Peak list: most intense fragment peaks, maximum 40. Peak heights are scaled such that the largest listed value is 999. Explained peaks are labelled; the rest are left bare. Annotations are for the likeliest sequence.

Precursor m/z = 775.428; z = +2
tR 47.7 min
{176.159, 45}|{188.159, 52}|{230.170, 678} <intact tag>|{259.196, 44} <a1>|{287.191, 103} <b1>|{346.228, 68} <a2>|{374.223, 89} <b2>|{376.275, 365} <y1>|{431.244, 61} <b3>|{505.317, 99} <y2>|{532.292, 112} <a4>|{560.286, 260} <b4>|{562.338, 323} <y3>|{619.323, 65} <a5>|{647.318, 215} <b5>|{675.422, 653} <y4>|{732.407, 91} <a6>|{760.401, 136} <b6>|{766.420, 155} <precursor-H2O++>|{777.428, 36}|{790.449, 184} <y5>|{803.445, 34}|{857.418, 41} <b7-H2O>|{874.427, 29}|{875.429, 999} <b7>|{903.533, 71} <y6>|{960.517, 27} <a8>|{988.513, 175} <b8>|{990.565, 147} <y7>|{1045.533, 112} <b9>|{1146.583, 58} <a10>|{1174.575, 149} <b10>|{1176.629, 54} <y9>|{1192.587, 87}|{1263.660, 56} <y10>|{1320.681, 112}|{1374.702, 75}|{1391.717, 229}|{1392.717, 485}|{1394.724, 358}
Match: [TMT6plex]-GSGESLDLGEK[TMT6plex]
Confidence: 99%
Could also be: none found
Modifications: a TMT 6/10/11-plex tag on the N-terminus and a TMT 6/10/11-plex tag on K11
Molecular formula: C60[13C]8H114N14[15N]2O24
Calculated monoisotopic mass: 1548.8401 Da
Intensity explained: 78%
Backbone bonds with an ion: 10 of 10
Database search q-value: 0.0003
Neutral mass: 1548.841 Da

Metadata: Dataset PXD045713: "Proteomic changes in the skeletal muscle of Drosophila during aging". The sample under study is from Drosophila melanogaster. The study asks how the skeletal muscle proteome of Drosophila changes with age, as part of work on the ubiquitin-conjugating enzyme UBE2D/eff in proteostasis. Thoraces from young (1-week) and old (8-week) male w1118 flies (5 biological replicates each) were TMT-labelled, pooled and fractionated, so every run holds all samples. Conditions of this sample: run type: fraction series; strain: w1118; material: thorax (skeletal muscle), male; mixed conditions: age 1 week and 8 weeks; fraction: 4. The proteins underwent trypsin digestion. Instrument: Orbitrap Fusion (fragmentation by HCD).